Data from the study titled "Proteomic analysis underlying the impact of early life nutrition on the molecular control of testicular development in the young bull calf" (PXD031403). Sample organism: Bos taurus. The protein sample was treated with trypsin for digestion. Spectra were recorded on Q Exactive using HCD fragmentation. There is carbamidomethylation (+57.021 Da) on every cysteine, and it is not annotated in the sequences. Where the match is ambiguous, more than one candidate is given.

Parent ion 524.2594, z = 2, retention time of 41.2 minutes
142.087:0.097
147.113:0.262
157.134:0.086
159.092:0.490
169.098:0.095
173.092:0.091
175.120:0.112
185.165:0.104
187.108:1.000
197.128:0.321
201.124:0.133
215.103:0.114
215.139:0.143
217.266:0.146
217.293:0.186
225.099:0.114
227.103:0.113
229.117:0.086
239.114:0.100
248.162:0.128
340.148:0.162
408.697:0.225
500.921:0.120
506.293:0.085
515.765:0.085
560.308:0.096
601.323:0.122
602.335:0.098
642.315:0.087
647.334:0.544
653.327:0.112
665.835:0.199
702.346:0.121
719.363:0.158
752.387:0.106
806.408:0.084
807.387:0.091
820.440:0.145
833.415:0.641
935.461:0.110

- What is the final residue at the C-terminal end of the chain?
  Lysine (K).

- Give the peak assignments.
  147.11 (y1 +K); 560.31 (y5); 647.33 (y6 +S); 833.42 (y7 +W); 215.10 (b2 +DV); 408.70 (y7-NH3^2); 187.11 (a2); 159.09 (immonium W)

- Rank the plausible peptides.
  1. DVWSNEAVK (high)

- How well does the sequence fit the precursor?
  With a calculated m/z of 524.2589, the error comes to +0.9 ppm.